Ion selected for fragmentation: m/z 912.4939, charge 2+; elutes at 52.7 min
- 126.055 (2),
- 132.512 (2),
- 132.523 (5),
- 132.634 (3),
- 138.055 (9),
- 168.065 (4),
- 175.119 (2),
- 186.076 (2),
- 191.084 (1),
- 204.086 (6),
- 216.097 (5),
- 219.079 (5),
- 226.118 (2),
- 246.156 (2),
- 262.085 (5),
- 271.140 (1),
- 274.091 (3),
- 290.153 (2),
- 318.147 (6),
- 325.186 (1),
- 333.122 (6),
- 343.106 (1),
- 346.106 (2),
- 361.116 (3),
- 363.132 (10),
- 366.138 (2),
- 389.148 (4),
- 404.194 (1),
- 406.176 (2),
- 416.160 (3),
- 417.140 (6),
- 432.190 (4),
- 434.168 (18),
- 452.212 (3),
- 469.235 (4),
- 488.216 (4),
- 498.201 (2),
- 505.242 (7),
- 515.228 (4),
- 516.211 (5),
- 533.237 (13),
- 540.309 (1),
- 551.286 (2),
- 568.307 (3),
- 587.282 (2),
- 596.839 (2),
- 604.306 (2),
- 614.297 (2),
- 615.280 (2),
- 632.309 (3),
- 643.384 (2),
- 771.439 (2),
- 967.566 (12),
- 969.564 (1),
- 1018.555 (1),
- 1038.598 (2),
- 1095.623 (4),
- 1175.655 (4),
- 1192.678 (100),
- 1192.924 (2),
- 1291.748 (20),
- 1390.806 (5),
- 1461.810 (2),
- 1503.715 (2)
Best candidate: TNM(ox)AVVPGAPVQGQLVAR (0.99)
Elemental formula: C78H134N24O24S; Calculated mass: 1822.9724 Da; Precursor mass error: +0.5 ppm; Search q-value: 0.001; Protein match: Syndecan binding protein (SDCBP, A0A8D1PT18); Protein positions: 131-148; Organism: Sus scrofa; Observed mass: 1822.973 Da; Order not shown by the fragments: T1-N2, P10-V11, G13-V16
Labelled peaks: 175.119 -> y1, 191.084 -> internal-M(ox)A-28, 216.097 -> b2, 219.079 -> internal-M(ox)A, 226.118 -> internal-PGA, 246.156 -> y2, 262.085 -> internal-NM(ox), 318.147 -> internal-M(ox)AV, 325.186 -> internal-PVQ, 333.122 -> internal-NM(ox)A, 346.106 -> b3-17, 363.132 -> b3, 406.176 -> a4, 416.160 -> b4-18, 417.140 -> b4-17, 432.190 -> internal-NM(ox)AV, 434.168 -> b4, 505.242 -> a5, 515.228 -> b5-18, 516.211 -> b5-17, 533.237 -> b5, 568.307 -> b6-64, 596.839 -> y12^2, 604.306 -> a6, 614.297 -> b6-18, 615.280 -> b6-17, 632.309 -> b6, 643.384 -> y6, 771.439 -> y7, 967.566 -> y9, 1038.598 -> y10, 1095.623 -> y11, 1175.655 -> y12-17, 1192.678 -> y12, 1291.748 -> y13, 1390.806 -> y14

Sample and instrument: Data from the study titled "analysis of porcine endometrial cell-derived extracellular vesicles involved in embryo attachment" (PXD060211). The sample comes from Sus scrofa domesticus. Conditions of this sample: strain: primary endometrial cells; material: extracellular vesicles from cell culture medium; medium: DMEM without fetal bovine serum. Proteins were subjected to digestion with trypsin. These spectra were measured on Q Exactive.